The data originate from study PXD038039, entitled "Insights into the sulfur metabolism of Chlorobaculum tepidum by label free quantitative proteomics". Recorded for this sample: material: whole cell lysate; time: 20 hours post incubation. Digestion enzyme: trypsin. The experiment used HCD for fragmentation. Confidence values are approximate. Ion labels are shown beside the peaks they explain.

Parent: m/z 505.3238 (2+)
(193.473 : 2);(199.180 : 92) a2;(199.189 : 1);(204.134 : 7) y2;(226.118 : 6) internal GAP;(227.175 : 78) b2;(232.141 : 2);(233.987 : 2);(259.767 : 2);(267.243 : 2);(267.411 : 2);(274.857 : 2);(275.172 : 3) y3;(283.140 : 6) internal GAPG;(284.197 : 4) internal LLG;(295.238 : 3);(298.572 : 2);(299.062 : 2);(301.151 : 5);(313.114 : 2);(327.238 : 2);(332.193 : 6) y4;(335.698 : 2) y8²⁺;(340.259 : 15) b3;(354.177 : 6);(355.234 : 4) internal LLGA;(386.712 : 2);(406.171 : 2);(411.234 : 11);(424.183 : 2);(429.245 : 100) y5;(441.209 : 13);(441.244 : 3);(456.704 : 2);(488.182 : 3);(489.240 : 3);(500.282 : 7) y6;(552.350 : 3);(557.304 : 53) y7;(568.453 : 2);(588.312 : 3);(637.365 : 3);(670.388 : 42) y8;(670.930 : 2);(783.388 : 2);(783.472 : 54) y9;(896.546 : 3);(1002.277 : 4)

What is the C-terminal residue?
Lysine (K).

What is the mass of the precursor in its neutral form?
In daltons, 1008.633, from (m/z − 1.00728) × 2.

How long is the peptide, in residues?
It contains 11 residues.

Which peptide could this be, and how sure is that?
IILLGAPGAGK
How sure: secure, 99%
Close rivals: none in contention

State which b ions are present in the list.
b2 and b3.

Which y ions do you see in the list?
y2, y3, y4, y5, y6, y7, y8 and y9.

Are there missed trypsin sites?
No missed sites.

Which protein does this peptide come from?
Adenylate kinase (adk, Q8KD69), residues 3 to 13.